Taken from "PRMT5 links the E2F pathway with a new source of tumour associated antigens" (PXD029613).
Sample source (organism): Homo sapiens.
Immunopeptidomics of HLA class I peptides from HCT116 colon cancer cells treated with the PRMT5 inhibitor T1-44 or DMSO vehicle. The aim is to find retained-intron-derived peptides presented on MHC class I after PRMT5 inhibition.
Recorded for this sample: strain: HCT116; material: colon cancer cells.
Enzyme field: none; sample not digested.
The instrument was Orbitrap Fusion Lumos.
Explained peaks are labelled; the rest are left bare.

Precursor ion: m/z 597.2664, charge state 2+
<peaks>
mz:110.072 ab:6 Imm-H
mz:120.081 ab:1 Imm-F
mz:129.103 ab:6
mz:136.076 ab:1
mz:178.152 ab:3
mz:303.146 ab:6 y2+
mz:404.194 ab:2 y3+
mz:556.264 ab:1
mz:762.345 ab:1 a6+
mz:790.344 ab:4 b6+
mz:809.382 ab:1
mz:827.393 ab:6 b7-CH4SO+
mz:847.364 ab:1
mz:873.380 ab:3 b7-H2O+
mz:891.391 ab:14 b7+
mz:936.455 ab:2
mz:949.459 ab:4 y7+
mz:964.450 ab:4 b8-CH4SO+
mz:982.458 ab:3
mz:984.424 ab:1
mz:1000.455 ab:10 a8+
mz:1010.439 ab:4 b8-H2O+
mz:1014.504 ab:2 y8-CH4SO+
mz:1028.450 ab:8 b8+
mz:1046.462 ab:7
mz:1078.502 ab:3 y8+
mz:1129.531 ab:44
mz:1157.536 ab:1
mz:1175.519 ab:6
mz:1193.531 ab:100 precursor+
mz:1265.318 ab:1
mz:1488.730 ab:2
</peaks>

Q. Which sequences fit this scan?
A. DEERM[+15.9949]ITHF (confident)

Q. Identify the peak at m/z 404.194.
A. It is y3+ at m/z 404.194: the last 3 residues (THF), charge 1+.

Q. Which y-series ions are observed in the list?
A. y2, y3, y7 and y8.

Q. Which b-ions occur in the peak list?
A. b6, b7 and b8.